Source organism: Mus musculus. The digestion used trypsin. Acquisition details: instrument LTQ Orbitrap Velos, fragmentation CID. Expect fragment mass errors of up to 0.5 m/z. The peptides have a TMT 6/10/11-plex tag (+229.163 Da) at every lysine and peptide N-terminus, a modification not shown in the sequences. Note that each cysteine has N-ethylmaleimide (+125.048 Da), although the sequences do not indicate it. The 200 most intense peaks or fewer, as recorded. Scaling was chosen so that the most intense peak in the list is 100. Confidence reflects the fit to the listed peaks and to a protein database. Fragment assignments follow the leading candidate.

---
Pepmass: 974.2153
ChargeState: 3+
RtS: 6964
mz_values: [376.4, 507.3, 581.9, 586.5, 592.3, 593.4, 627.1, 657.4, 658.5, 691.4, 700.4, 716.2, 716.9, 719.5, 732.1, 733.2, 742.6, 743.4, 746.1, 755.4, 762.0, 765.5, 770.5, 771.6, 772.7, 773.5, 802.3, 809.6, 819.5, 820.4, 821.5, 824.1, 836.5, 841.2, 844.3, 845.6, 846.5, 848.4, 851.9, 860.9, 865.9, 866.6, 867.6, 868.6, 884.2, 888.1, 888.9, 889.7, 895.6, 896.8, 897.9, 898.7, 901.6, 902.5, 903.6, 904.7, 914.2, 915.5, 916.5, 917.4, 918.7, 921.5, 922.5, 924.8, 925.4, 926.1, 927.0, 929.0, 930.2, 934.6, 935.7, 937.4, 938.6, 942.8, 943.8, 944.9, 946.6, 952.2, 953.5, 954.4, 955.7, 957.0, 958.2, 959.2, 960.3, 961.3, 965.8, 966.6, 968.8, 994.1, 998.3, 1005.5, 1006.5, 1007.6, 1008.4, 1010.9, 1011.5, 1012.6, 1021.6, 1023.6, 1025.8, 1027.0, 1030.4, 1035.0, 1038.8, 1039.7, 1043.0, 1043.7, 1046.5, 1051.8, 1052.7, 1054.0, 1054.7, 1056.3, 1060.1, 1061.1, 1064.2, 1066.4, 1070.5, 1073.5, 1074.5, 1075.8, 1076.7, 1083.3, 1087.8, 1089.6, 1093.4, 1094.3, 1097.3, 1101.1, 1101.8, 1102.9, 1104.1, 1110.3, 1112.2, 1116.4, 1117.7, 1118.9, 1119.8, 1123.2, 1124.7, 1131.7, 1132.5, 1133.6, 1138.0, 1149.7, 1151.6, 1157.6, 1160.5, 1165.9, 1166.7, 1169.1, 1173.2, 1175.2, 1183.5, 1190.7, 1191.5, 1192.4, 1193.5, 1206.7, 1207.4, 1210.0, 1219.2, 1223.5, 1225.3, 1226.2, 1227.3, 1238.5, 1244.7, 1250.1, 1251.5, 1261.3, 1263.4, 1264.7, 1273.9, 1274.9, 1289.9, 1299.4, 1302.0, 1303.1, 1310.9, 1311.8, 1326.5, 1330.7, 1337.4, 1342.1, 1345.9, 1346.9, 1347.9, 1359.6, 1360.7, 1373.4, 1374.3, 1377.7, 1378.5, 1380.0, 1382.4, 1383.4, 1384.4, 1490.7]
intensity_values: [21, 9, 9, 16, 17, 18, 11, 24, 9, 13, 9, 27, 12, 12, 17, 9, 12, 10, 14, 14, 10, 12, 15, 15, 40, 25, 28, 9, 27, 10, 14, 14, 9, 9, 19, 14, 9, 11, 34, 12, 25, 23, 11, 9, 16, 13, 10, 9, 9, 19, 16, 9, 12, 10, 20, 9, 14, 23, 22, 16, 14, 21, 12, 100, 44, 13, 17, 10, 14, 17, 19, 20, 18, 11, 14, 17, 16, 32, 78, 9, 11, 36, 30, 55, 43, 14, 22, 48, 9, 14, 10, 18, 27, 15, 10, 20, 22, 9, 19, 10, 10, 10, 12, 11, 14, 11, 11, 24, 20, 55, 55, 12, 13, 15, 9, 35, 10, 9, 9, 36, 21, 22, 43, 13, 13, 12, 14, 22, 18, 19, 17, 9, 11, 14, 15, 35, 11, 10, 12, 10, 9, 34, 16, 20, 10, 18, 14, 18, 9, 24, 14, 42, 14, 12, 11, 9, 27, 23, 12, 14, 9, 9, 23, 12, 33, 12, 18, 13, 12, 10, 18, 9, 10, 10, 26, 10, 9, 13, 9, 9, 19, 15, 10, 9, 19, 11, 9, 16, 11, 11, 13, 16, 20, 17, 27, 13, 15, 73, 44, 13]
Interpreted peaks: 376.4 -> y1; 592.3 -> y3; 691.4 -> y4; 819.5 -> y5; 934.6 -> y6; 1005.5 -> y7; 1191.5 -> y8; 1377.7 -> y9; 746.1 -> y10(2+); 924.8 -> y11(2+); 1310.9 -> y19(2+); 657.4 -> b5; 770.5 -> b6; 901.6 -> b7; 1073.5 -> b9; 716.2 -> b10(2+); 772.7 -> b11(2+); 1051.8 -> b15(2+); 658.5 -> b5 iso1; 820.4 -> y5 iso1; 1074.5 -> b9 iso1; 1192.4 -> y8 iso1
Peptide call: ATALAIMGDKLWWADQVSEK, 0.99
Cleavages seen: 14 of 19 | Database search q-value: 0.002 | Protein: Prolow-density lipoprotein receptor-related protein 1 (Lrp1, Q91ZX7) | Stretches of unproven order: T2-A5, G8-D9, S18-E19